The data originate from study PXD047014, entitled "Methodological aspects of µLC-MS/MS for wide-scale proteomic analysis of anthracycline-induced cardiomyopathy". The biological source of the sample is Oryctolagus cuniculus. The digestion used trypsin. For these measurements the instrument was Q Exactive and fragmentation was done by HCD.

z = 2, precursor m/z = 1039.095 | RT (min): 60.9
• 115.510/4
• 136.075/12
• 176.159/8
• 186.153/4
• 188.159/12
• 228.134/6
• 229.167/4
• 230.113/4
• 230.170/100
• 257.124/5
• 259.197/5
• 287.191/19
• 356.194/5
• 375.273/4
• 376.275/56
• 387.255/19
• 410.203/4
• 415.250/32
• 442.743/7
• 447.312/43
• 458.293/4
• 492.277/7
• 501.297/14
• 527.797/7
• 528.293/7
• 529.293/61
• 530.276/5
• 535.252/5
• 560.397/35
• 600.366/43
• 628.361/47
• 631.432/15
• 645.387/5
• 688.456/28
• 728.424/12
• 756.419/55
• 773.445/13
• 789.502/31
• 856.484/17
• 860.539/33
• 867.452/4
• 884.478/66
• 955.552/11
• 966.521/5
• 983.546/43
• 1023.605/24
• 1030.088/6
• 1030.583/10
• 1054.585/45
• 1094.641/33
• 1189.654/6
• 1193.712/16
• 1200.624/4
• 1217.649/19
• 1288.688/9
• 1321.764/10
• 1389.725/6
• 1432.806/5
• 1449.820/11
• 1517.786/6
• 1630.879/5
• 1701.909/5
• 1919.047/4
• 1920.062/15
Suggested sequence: [TMT6plex]-GQNVQQVAYATGALAK[TMT6plex], probability 99%
PTMs: a TMT 6/10/11-plex tag on the N-terminus and a TMT 6/10/11-plex tag on K16
Formula: C86[13C]8H155N23[15N]2O27
Explained intensity: 90%
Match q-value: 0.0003
Residues whose order the peaks leave open: none
Ions assigned:
• 115.510/4 n/a
• 136.075/12 imm(Y)
• 176.159/8 n/a
• 186.153/4 n/a
• 188.159/12 n/a
• 228.134/6 internal VQ
• 229.167/4 n/a
• 230.113/4 internal ATG
• 230.170/100 tag ion
• 257.124/5 internal QQ
• 259.197/5 a1
• 287.191/19 b1
• 356.194/5 internal VQQ
• 375.273/4 n/a
• 376.275/56 y1
• 387.255/19 a2
• 410.203/4 n/a
• 415.250/32 b2
• 442.743/7 n/a
• 447.312/43 y2
• 458.293/4 n/a
• 492.277/7 n/a
• 501.297/14 a3
• 527.797/7 n/a
• 528.293/7 n/a
• 529.293/61 b3
• 530.276/5 n/a
• 535.252/5 n/a
• 560.397/35 y3
• 600.366/43 a4
• 628.361/47 b4
• 631.432/15 y4
• 645.387/5 n/a
• 688.456/28 y5
• 728.424/12 a5
• 756.419/55 b5
• 773.445/13 n/a
• 789.502/31 y6
• 856.484/17 a6
• 860.539/33 y7
• 867.452/4 b6-NH3
• 884.478/66 b6
• 955.552/11 a7
• 966.521/5 b7-NH3
• 983.546/43 b7
• 1023.605/24 y8
• 1030.088/6 parent-H2O++
• 1030.583/10 parent-NH3++
• 1054.585/45 b8
• 1094.641/33 y9
• 1189.654/6 a9
• 1193.712/16 y10
• 1200.624/4 b9-NH3
• 1217.649/19 b9
• 1288.688/9 b10
• 1321.764/10 y11
• 1389.725/6 b11
• 1432.806/5 y12-NH3
• 1449.820/11 y12
• 1517.786/6 b13
• 1630.879/5 b14
• 1701.909/5 b15
• 1919.047/4 n/a
• 1920.062/15 n/a